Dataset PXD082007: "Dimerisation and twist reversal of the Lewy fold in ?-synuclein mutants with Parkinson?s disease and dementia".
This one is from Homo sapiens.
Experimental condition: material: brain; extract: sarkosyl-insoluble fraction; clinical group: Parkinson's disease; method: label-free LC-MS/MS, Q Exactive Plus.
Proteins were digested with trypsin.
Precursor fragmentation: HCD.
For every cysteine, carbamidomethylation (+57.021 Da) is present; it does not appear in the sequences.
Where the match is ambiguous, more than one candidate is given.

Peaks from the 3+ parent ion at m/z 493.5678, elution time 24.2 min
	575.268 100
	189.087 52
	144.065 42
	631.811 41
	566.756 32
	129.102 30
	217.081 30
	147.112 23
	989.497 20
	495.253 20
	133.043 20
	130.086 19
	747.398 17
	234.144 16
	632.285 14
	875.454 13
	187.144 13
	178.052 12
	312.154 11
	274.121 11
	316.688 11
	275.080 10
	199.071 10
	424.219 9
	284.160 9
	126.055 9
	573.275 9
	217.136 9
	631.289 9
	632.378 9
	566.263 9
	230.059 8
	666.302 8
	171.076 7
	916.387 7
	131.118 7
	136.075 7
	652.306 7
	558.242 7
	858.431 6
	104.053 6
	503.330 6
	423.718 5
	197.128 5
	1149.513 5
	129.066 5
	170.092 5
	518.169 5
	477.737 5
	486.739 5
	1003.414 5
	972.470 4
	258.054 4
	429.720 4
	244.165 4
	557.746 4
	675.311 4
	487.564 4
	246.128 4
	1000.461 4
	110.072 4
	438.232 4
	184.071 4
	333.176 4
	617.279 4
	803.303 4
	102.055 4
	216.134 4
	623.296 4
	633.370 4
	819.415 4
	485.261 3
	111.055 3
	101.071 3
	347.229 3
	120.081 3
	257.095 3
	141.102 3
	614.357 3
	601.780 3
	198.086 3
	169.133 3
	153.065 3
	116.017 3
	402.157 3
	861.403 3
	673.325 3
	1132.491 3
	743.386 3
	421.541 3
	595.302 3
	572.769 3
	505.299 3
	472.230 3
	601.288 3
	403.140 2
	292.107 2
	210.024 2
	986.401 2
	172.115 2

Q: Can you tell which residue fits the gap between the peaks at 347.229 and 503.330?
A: Measured gap 156.101 versus residue mass 156.101: a match to arginine (R).

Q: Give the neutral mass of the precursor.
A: 1477.682 Da; that is (m/z − 1.00728) times 3.

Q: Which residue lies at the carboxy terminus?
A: Lysine (K).

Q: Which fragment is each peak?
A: 147.112 -> y(1) +K | 234.144 -> y(2) +S | 347.229 -> y(3) +I | 503.330 -> y(4) +R | 316.688 -> y(5)++ +E | 747.398 -> y(6) +D | 875.454 -> y(7) +Q | 438.232 -> y(7)++ | 989.497 -> y(8) +N | 495.253 -> y(8)++ | 575.268 -> y(9)++ +C | 631.811 -> y(10)++ +I | 421.541 -> y(10)+++ | 217.081 -> b(2) +DT | 129.102 -> y(1)-H2O | 130.086 -> y(1)-NH3 | 216.134 -> y(2)-H2O | 614.357 -> y(5)-H2O | 858.431 -> y(7)-NH3 | 429.720 -> y(7)-NH3++ | 972.470 -> y(8)-NH3 | 486.739 -> y(8)-NH3++ | 566.263 -> y(9)-H2O++ | 566.756 -> y(9)-NH3++ | 623.296 -> y(10)-NH3++ | 673.325 -> y(11)-H2O++ | 199.071 -> b(2)-H2O | 312.154 -> b(3)-H2O | 189.087 -> a(2) | 487.564 -> precursor-H2O+++ | 246.128 -> internal IC-CO | 274.121 -> internal IC | 275.080 -> internal CN | 403.140 -> internal CNQ | 518.169 -> internal CNQD | 101.071 -> imm(Q) | 102.055 -> imm(E) | 133.043 -> imm(C(cam))

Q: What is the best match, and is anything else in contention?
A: {"DTICNQDERISK": "99%"}